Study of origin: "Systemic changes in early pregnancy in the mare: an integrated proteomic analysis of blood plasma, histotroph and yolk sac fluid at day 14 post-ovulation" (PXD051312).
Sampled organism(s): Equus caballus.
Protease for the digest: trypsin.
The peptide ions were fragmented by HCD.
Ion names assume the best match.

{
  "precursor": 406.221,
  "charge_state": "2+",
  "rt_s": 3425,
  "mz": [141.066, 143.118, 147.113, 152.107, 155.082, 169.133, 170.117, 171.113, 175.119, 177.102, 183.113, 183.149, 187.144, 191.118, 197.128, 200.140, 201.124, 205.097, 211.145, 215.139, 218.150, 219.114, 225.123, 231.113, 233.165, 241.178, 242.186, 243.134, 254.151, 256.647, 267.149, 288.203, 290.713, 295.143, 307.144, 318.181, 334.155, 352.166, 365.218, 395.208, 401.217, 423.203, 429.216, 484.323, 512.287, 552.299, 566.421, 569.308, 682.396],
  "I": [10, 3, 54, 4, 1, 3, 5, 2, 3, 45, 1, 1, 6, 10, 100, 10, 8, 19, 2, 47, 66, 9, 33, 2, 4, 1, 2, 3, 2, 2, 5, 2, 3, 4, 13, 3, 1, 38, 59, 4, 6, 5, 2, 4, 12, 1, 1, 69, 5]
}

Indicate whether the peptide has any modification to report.
No.

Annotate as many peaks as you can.
569.31 y5, 218.15 y2, 365.22 y3, 147.11 y1, 215.14 a2, 177.10 GF-CO internal, 352.17 GFF internal, 225.12 b2-H2O, 205.10 GF internal, 512.29 y4, 200.14 y2-H2O, 191.12 FA-CO internal, 219.11 FA internal, 201.12 y2-NH3, 267.15 FF-CO internal, 423.20 GFFA internal, 682.40 y6, 295.14 FF internal, 243.13 b2, 143.12 LG-CO internal, 318.18 LGF internal, 256.65 y4(2+), 429.22 b4-H2O, 171.11 LG internal

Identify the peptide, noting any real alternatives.
1. ELGFFAK: firm, 99%